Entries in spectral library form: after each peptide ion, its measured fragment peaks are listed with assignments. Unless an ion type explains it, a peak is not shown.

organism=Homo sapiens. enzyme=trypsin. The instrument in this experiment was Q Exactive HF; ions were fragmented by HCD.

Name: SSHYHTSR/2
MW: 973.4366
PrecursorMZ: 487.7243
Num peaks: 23
110.072 80 immonium H
112.087 5 immonium R-17
147.075 7 a_2
175.070 5 b_2
175.119 49 y_1
189.085 4 int TS
225.097 9 int SH
262.149 8 y_2
273.133 12 int HY-28
294.119 23 b_3-18
301.130 20 int HY
312.130 46 b_3
332.162 5 y_5^2
363.199 27 y_3
391.684 5 y_6-18^2
400.694 85 y_6^2
435.201 5 y_7-18^2
444.211 21 y_7^2
475.195 10 b_4
478.719 29 precursor-18^2
500.258 89 y_4
663.321 100 y_5
800.387 15 y_6
Posterior probability: 0.99

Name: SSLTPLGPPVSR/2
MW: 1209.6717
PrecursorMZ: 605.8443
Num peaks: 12
86.097 100 immonium L/I
175.072 4 b_2
175.119 19 y_1
270.145 13 b_3-18
288.156 4 b_3
389.204 9 b_4
411.746 13 y_8^2
555.326 10 y_5
612.348 19 y_6
725.438 6 y_7
822.485 53 y_8
923.531 5 y_9
Posterior probability: 0.99

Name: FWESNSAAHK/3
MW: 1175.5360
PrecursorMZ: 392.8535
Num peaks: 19
84.045 23 immonium E-18
84.081 63 immonium K-17
87.056 21 immonium N
102.055 13 immonium E
110.072 34 immonium H
120.081 100 immonium F
129.103 75 y_1-18
130.087 15 y_1-17
147.113 29 y_1
159.092 26 immonium W
284.172 12 y_2
306.158 14 a_2
334.156 10 b_2
355.208 12 y_3
413.195 10 y_8-18^2
426.246 11 y_4
495.270 7 y_5-18
513.275 11 y_5
714.350 10 y_7
Posterior probability: 0.99

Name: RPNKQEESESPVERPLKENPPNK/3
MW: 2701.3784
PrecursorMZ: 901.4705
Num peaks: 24
254.161 3 b_2
358.209 5 y_3
437.251 3 y_4-18
438.232 3 y_4-17
455.262 35 y_4
569.306 11 y_5
596.839 5 y_10^2
698.343 4 y_6
802.941 21 y_14^2
833.907 10 b_14^2
895.475 34 precursor-18^3
895.796 100 precursor-17^3
910.983 5 y_16^2
975.504 3 y_17^2
1003.027 3 b_17^2
1036.580 7 y_9
1059.022 3 b_18-17^2
1067.545 13 b_18^2
1098.522 13 b_9
1116.044 10 b_19-17^2
1124.574 53 b_19^2
1173.101 5 b_20^2
1273.639 3 y_22^2
1510.698 5 b_13
Posterior probability: 0.99

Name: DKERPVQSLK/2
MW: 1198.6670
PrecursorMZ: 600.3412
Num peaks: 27
84.081 97 immonium K-17
86.097 28 immonium L/I
101.071 11 immonium Q
101.108 11 immonium K
102.056 8 immonium E
129.102 100 y_1-18
130.087 27 y_1-17
147.113 55 y_1
226.118 14 b_2-18
260.198 12 y_2
347.231 8 y_3
461.745 8 b_8-18^2
462.234 9 b_8-17^2
470.750 12 b_8^2
527.289 8 b_9^2
529.275 8 b_4
534.311 8 y_9-17^2
542.826 57 y_9^2
591.335 63 precursor-18^2
591.830 82 precursor-17^2
671.409 7 y_6
725.395 7 b_6
853.449 14 b_7
922.479 8 b_8-18
940.485 16 b_8
1025.579 14 a_9
1053.571 20 b_9
Posterior probability: 0.99